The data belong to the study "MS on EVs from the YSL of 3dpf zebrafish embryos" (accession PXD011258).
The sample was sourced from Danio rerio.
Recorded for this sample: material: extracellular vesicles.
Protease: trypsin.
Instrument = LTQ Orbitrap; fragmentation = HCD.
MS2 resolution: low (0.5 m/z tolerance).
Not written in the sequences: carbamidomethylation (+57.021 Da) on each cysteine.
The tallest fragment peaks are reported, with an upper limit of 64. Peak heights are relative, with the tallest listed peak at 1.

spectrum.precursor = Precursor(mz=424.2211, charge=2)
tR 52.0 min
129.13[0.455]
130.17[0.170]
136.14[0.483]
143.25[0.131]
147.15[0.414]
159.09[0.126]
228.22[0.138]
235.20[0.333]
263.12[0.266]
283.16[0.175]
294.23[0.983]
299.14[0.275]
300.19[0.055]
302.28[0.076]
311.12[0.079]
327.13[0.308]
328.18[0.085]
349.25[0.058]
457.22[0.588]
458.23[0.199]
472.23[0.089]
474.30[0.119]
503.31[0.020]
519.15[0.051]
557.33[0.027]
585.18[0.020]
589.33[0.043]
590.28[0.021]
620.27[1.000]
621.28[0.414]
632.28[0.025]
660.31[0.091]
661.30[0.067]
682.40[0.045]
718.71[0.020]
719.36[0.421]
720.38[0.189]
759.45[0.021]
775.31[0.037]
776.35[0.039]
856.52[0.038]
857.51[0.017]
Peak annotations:
| m/z | ion |
|---|---|
| 129.13 | b2 |
| 136.14 | imm Y |
| 147.15 | y1 |
| 228.22 | b3 |
| 294.23 | y2 |
| 457.22 | y3 |
| 458.23 | y3 13C |
| 620.27 | y4 |
| 621.28 | y4 13C |
| 719.36 | y5 |
| 720.38 | y5 13C |
Putative IDs: {"GAVYYFK": "almost certain, 98%"}
Modified residues: none | Molecular formula: C43H58N8O10 | Precursor mass error: +0.1 ppm | Matched intensity: 64% | Bonds covered: 5 of 6 | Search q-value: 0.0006